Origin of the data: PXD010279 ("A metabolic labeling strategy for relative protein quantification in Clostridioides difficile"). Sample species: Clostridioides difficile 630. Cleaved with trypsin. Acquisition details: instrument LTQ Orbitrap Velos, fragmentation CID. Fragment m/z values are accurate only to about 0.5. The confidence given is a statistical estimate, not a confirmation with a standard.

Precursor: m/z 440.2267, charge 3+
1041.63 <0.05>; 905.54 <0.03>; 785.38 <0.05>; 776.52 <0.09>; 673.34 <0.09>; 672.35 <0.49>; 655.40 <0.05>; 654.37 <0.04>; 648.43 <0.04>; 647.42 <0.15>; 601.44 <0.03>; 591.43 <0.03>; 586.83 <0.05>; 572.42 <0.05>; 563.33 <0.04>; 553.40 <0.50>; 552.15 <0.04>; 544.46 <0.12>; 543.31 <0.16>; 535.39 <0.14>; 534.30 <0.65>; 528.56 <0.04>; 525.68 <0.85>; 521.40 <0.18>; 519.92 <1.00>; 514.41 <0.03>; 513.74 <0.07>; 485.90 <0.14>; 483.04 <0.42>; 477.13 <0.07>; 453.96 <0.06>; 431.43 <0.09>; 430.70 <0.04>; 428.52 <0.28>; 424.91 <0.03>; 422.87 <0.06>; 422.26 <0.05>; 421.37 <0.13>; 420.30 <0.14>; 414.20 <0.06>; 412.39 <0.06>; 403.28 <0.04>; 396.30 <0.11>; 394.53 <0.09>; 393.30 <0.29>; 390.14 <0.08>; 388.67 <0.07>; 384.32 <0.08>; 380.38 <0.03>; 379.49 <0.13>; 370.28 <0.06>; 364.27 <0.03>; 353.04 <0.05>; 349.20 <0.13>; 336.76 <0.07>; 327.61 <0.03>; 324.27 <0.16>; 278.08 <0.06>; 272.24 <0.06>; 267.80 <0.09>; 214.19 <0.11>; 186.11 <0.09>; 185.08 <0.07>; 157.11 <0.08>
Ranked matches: {"NVTVEEINAAMK": 0.99}
Modifications: none
Chemical formula: C55H95N15O20S
Calculated mass: 1317.6599 Da
Bond coverage: 9 of 11
Precursor neutral mass: 1317.658 Da
Order not fixed by the main ion series: N1-V2, T3-V4
Peaks accounted for:
1041.63 <0.05> [b10]; 905.54 <0.03> [y8]; 785.38 <0.05> [b7]; 776.52 <0.09> [y7]; 673.34 <0.09> [b6+i]; 672.35 <0.49> [b6]; 655.40 <0.05> [unknown]; 654.37 <0.04> [b6-H2O]; 648.43 <0.04> [y6+i]; 647.42 <0.15> [y6]; 601.44 <0.03> [unknown]; 591.43 <0.03> [unknown]; 586.83 <0.05> [b11^2]; 572.42 <0.05> [unknown]; 563.33 <0.04> [unknown]; 553.40 <0.50> [y10^2]; 552.15 <0.04> [unknown]; 544.46 <0.12> [unknown]; 543.31 <0.16> [b5]; 535.39 <0.14> [y5+i]; 534.30 <0.65> [y5]; 528.56 <0.04> [unknown]; 525.68 <0.85> [unknown]; 521.40 <0.18> [b10^2]; 519.92 <1.00> [unknown]; 514.41 <0.03> [unknown]; 513.74 <0.07> [unknown]; 485.90 <0.14> [b9^2]; 483.04 <0.42> [unknown]; 477.13 <0.07> [unknown]; 453.96 <0.06> [unknown]; 431.43 <0.09> [unknown]; 430.70 <0.04> [unknown]; 428.52 <0.28> [unknown]; 424.91 <0.03> [unknown]; 422.87 <0.06> [unknown]; 422.26 <0.05> [unknown]; 421.37 <0.13> [unknown]; 420.30 <0.14> [y4]; 414.20 <0.06> [b4]; 412.39 <0.06> [unknown]; 403.28 <0.04> [y4-NH3]; 396.30 <0.11> [b4-H2O]; 394.53 <0.09> [unknown]; 393.30 <0.29> [b7^2]; 390.14 <0.08> [unknown]; 388.67 <0.07> [y7^2]; 384.32 <0.08> [b7-H2O^2]; 380.38 <0.03> [unknown]; 379.49 <0.13> [unknown]; 370.28 <0.06> [unknown]; 364.27 <0.03> [unknown]; 353.04 <0.05> [unknown]; 349.20 <0.13> [y3]; 336.76 <0.07> [b6^2]; 327.61 <0.03> [unknown]; 324.27 <0.16> [y6^2]; 278.08 <0.06> [unknown]; 272.24 <0.06> [unknown]; 267.80 <0.09> [y5^2]; 214.19 <0.11> [b2]; 186.11 <0.09> [a2]; 185.08 <0.07> [unknown]; 157.11 <0.08> [unknown]